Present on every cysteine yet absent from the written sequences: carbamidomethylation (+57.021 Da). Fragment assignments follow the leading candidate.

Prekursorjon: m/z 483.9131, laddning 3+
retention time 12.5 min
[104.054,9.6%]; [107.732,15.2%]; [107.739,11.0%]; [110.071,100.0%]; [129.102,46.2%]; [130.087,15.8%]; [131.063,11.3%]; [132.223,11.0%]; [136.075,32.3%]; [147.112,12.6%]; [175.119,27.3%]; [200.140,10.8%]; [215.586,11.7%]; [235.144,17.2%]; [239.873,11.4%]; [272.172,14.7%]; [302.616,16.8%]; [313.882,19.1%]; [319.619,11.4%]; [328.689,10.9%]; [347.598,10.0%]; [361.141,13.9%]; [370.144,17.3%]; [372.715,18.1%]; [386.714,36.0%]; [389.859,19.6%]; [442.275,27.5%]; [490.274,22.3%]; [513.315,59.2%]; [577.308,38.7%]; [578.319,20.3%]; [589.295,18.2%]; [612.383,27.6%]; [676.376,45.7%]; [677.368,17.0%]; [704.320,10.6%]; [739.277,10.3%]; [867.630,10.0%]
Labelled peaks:
175.119,y1+ +R
272.172,y2+ +P
442.275,y4+ +AV
513.315,y5+ +A
612.383,y6+ +V
319.619,b5++
739.277,b6+ +T
370.144,b6++
361.141,b6-H2O++
104.054,imm(M)
110.071,imm(H)
Peptide: M(+15.99)THHDTVVAAVPR (confidence 99%)
Modified residues: oxidation on M1; Formula: C61H100N20O19S; Calculated mass: 1448.7194 Da; Matched intensity: 38%; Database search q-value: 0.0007; Organism: Aspergillus brasiliensis; Order not shown by the fragments: M1-D5, A10-V11

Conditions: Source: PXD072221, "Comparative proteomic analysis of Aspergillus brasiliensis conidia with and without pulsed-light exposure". The specimen is from Aspergillus brasiliensis CBS 101740. Experimental condition: strain: CBS 101740; material: conidia; treatment: pulsed light; dose: 1.24 J/cm2. The protease used was trypsin. Data acquired on Q Exactive HF.